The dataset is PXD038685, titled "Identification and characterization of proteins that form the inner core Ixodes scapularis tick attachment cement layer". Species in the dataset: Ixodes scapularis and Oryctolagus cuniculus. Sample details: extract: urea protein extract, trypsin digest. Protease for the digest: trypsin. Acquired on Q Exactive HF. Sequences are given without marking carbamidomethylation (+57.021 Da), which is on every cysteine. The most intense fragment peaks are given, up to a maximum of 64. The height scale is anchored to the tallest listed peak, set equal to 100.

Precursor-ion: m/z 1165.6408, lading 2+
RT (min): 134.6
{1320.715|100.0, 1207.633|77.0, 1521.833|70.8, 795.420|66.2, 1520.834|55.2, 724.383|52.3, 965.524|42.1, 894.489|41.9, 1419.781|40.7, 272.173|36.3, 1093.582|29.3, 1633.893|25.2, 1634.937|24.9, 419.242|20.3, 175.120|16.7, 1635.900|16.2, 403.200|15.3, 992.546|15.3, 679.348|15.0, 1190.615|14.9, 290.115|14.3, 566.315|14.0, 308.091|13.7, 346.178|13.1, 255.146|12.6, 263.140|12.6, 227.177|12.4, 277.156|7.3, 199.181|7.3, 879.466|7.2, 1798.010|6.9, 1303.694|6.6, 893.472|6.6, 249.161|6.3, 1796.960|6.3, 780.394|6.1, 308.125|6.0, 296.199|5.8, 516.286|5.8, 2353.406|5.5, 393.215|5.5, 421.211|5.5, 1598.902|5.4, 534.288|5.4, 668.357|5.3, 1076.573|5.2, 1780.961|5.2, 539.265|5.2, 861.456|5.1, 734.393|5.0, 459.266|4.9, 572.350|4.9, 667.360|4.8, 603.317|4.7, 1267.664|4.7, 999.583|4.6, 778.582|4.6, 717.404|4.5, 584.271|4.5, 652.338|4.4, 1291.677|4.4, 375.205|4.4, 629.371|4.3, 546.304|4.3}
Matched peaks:
y1: 175.120
y2: 272.173
y3: 419.242
y4: 566.315
y5: 667.360
y6: 724.383
y7: 795.420
y8: 894.489
y9: 965.524
y10: 1093.582
y11: 1207.633
y12: 1320.715
y13: 1419.781
y14: 1520.834
b2: 227.177
y2-NH3: 255.146
y12-NH3: 1303.694
b5-H2O: 516.286
b6-H2O: 679.348
b9-H2O: 992.546
a2: 199.181
internal LY-CO: 249.161
internal LY: 277.156
internal YGS-H2O: 290.115
internal YGS: 308.125
internal LYGS: 421.211
y14 13C: 1521.833
Candidate: ILYGSYLTVLNQAVAGTFFPR
P(correct): 0.99
Competing matches: none in contention
PTMs: none
Monoisotopic mass: 2329.2471 Da
Intensity explained: 73%
Backbone bonds with an ion: 15 of 20
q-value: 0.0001
Measured neutral mass: 2329.267 Da